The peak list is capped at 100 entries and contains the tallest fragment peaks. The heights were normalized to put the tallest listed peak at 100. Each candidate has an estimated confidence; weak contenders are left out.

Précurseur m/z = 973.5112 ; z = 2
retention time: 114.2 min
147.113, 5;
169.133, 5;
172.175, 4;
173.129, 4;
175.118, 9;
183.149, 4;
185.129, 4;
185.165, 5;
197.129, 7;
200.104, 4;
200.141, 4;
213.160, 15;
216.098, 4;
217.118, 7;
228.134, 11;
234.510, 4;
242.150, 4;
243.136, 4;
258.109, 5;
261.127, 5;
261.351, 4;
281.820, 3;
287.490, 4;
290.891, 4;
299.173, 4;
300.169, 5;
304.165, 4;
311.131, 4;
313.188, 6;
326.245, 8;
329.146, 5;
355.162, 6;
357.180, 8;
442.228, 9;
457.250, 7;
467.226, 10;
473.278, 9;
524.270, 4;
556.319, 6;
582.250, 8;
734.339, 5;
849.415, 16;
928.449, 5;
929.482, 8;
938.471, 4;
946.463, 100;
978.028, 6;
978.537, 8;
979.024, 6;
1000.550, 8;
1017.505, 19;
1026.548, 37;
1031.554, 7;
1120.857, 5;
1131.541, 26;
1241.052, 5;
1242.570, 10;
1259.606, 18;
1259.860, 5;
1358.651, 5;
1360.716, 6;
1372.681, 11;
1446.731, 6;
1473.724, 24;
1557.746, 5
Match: VLLM[+15.9949]TLQNAPPGLDYER (very high)
Chemical formula: C86H140N22O27S
Intensity explained: 56%
Backbone bonds with an ion: 13 of 16
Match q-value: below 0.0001
Order taken from the database: V1-L2, P11-L13
Peak labels:
- 175.118: y1 +R
- 304.165: y2 +E
- 467.226: y3 +Y
- 582.250: y4 +D
- 849.415: y7 +PGL
- 946.463: y8 +P
- 1017.505: y9 +A
- 1131.541: y10 +N
- 1259.606: y11 +Q
- 1372.681: y12 +L
- 1473.724: y13 +T
- 213.160: b2 +VL
- 326.245: b3 +L
- 473.278: b4 +M[+15.9949]
- 1000.550: b9
- 734.339: y6-H2O
- 928.449: y8-H2O
- 1242.570: y11-NH3
- 556.319: b5-H2O
- 185.165: a2
- 242.150: int(LQ)
- 261.127: int(LM[+15.9949])

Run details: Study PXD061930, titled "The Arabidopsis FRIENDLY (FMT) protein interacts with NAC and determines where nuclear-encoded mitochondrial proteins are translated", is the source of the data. The sample comes from Arabidopsis thaliana. Proteolytic enzyme: trypsin. Instrument: Q Exactive Plus.